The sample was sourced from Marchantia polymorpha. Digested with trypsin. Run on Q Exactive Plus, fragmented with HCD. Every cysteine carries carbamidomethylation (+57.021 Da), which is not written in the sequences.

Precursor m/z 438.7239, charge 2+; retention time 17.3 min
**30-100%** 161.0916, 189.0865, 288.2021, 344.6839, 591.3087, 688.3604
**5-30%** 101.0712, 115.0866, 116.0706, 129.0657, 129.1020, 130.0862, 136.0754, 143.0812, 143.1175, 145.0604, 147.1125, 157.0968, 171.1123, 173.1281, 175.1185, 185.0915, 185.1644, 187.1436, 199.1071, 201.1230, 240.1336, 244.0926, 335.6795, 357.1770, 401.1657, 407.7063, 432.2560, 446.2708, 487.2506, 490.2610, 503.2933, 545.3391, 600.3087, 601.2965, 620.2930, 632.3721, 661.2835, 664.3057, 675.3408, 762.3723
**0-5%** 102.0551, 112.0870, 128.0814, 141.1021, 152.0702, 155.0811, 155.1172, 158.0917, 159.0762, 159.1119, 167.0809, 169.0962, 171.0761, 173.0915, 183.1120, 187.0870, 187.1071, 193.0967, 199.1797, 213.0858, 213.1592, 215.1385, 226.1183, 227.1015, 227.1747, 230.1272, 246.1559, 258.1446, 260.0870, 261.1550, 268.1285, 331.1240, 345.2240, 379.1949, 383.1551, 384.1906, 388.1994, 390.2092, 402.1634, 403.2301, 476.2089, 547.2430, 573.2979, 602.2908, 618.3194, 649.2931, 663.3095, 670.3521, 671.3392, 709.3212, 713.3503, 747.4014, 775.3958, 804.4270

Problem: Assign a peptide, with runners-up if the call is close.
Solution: TSPTSDIR
Reliability: 99%

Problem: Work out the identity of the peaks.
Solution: 112.0870 = imm(R-NH3), 157.0968 = int SP-CO, 158.0917 = y1-NH3, 161.0916 = a2, 167.0809 = int SP-H2O, 171.0761 = b2-H2O, 171.1123 = int PT-CO, 175.1185 = y1, 185.0915 = int SP, 189.0865 = b2, 199.1071 = int PT, 258.1446 = a3, 268.1285 = b3-H2O, 288.2021 = y2, 335.6795 = y6-H2O(2+), 344.6839 = y6(2+), 379.1949 = y7-H2O(2+), 388.1994 = y7(2+), 401.1657 = int PTSD, 403.2301 = y3, 490.2610 = y4, 573.2979 = y5-H2O, 591.3087 = y5, 670.3521 = y6-H2O, 671.3392 = y6-NH3, 688.3604 = y6, 775.3958 = y7

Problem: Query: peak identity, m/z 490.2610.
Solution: At m/z 490.2610: y4, corresponding to the last 4 residues (SDIR), charge 1+.

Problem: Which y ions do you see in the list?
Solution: y1, y2, y3, y4, y5, y6 and y7.

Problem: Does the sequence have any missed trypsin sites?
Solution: The peptide contains none.

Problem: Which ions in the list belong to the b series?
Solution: b2.